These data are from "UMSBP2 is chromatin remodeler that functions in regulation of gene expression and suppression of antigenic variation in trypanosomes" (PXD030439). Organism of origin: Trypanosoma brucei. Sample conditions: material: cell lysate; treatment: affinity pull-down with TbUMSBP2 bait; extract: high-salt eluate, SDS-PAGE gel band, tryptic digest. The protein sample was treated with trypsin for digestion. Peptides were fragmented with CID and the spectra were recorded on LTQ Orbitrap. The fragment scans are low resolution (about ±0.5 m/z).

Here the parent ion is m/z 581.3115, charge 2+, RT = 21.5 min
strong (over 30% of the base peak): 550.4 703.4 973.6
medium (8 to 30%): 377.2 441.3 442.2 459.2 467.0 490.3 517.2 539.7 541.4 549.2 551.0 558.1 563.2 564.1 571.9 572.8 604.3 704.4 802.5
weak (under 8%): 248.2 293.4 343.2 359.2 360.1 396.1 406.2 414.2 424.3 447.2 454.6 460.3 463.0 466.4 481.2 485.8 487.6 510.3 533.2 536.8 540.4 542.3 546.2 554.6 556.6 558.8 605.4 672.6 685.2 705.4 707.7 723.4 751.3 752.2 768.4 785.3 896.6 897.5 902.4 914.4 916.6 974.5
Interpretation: TSGNVVNIETK
P(correct): 99%
Mods: none; Theoretical neutral mass: 1160.6037 Da; Precursor error: +4.1 ppm; Intensity explained: 53%; Backbone bonds with an ion: 8 of 10; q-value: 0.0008; Source protein: Arginine N-methyltransferase, putative (Tb10.70.3860, Q38BP3); Measured neutral mass: 1160.608 Da; Residues the ladder does not order: T1-S2, T10-K11
Assignments: y(2) (248.2); y(3) (377.2); y(4) (490.3); y(5) (604.3); y(6) (703.4); y(7) (802.5); y(8) (916.6); y(9) (973.6); b(5) (459.2); b(8) (785.3); b(9) (914.4); y(3)-H2O (359.2); b(5)-H2O (441.3); b(5)-NH3 (442.2); b(8)-NH3 (768.4); b(9)-NH3 (897.5); b(5)+i (460.3); y(5)+i (605.4); y(6)+i (704.4); y(9)+i (974.5)